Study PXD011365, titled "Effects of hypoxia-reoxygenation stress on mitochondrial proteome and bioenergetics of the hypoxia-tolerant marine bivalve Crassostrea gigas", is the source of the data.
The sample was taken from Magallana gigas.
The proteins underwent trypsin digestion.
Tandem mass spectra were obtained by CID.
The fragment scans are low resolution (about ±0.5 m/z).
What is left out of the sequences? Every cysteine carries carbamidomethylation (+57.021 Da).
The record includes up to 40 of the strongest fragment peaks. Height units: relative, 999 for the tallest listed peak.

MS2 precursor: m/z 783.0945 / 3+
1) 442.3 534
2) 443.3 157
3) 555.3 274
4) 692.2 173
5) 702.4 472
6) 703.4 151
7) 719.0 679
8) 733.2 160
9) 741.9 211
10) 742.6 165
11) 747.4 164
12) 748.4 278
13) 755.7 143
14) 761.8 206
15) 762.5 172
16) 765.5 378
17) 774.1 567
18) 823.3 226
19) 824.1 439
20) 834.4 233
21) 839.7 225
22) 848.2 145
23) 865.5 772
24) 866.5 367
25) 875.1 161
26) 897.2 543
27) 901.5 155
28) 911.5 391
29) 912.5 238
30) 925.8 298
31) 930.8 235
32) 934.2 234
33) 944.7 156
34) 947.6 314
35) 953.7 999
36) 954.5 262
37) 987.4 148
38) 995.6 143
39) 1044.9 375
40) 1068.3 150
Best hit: VVSLVTALQPMDEVYFLPGLR (fairly high, 90%)
PTMs: none
Error: -1.7 ppm
Intensity explained: 62%
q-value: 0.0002
Protein: Uncharacterized protein (A0A8W8IGH8)
Residues: 455-475
Taxon: Magallana gigas
Assigned peaks: 442.3 is y(4), 555.3 is y(5), 702.4 is y(6), 865.5 is y(7), 719.0 is y(12)^2, 839.7 is y(14)^2, 875.1 is y(15)^2, 925.8 is y(16)^2, 911.5 is b(9), 741.9 is b(14)^2, 823.3 is b(15)^2, 897.2 is b(16)^2, 953.7 is b(17)^2, 947.6 is y(8)-17, 765.5 is b(8)-18, 944.7 is b(17)-18^2, 443.3 is y(4)+i, 703.4 is y(6)+i, 866.5 is y(7)+i, 912.5 is b(9)+i